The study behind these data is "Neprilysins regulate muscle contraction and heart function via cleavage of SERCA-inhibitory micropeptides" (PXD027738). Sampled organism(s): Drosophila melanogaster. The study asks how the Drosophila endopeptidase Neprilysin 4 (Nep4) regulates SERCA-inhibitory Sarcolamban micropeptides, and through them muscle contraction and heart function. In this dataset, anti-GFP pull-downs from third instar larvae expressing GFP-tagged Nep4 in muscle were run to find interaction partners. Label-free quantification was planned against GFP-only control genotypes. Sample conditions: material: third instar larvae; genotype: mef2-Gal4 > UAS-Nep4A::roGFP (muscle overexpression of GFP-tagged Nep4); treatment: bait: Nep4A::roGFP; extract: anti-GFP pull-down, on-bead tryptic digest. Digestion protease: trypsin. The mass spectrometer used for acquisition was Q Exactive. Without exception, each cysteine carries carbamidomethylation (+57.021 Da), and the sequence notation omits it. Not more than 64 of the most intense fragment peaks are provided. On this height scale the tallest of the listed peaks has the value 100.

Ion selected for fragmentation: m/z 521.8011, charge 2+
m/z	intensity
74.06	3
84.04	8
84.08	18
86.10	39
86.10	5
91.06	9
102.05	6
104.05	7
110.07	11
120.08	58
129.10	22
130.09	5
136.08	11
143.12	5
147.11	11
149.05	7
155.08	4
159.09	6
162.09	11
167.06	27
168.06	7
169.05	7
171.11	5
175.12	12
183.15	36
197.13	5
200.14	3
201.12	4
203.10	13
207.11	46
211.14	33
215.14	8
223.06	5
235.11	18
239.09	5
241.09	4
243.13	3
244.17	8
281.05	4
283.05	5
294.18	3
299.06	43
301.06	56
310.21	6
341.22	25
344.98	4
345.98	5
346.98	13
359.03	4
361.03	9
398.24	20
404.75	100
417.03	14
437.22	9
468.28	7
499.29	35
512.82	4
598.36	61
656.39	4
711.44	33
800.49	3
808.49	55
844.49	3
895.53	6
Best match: FSPLVTGPPK
Confidence: 99%
Runners-up: none
PTMs: none | Calculated monoisotopic mass: 1041.5859 Da | Intensity explained: 64% | Source protein: Bip2 protein (Taf3, Q9XZU7) | Location: 1203-1212 | Organism: Drosophila melanogaster | Neutral mass: 1041.588 Da
Marked peaks: y1 147.11, y2 244.17, y3 341.22, y4 398.24, y5 499.29, y6 598.36, y7 711.44, y8 808.49, y8^2 404.75, y9 895.53, b2 235.11, y1-H2O 129.10, y1-NH3 130.09, a2 207.11, int GP 155.08, int PL-CO 183.15, int VT 201.12, int PL 211.14, int PLV 310.21, int PLVTG 468.28, imm T 74.06, imm K-NH3 84.08, imm L/I 86.10, imm F 120.08